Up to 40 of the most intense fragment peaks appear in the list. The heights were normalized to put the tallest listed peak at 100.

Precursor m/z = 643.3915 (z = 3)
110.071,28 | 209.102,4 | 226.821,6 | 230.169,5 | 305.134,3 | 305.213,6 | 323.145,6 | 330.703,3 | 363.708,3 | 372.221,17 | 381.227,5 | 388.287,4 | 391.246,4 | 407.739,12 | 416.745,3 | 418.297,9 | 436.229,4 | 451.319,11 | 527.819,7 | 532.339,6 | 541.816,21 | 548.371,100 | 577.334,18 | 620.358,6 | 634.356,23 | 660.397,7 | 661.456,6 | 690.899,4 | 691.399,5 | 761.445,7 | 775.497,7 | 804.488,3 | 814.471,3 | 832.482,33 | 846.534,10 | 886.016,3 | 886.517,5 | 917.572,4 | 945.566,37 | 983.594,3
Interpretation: (tmtpro)-INQTALHANIPK(tmtpro) (confidence 99%)
Molecular formula: C74[13C]14H148N20[15N]4O23; Share of listed intensity explained: 81%; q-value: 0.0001; Organism: Bdellovibrio bacteriovorus; Precursor neutral mass: 1927.153 Da; Residues whose order the peaks leave open: none
Ions assigned: y1+ at 451.319; y2+ at 548.371; y3+ at 661.456; y4+ at 775.497; y5+ at 846.534; y6+ at 983.594; b1+ at 418.297; b2+ at 532.339; b3+ at 660.397; b4+ at 761.445; b5+ at 832.482; b6+ at 945.566; b7++ at 541.816; b8++ at 577.334; b9++ at 634.356; b10++ at 690.899; b5-H2O+ at 814.471; a5+ at 804.488; a6+ at 917.572; internal-HA at 209.102; internal-HAN at 323.145; internal-LHAN at 436.229; imm(H) at 110.071; intact tag at 305.213; b10++ iso1 at 691.399

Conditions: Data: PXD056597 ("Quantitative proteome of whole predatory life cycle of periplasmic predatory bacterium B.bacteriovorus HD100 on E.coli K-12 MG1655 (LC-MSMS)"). Organism: Bdellovibrio bacteriovorus HD100. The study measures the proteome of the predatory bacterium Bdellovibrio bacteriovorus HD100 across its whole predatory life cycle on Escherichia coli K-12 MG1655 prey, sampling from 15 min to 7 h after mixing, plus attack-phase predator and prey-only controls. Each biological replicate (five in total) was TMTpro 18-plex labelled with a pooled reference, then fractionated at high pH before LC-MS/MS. Conditions of this sample: strain: HD100 and K-12 MG1655; material: cell pellet; genotype: wild type; medium: Ca/HEPES buffer. Protein cleavage by trypsin. MS/MS acquired on Orbitrap Fusion Lumos.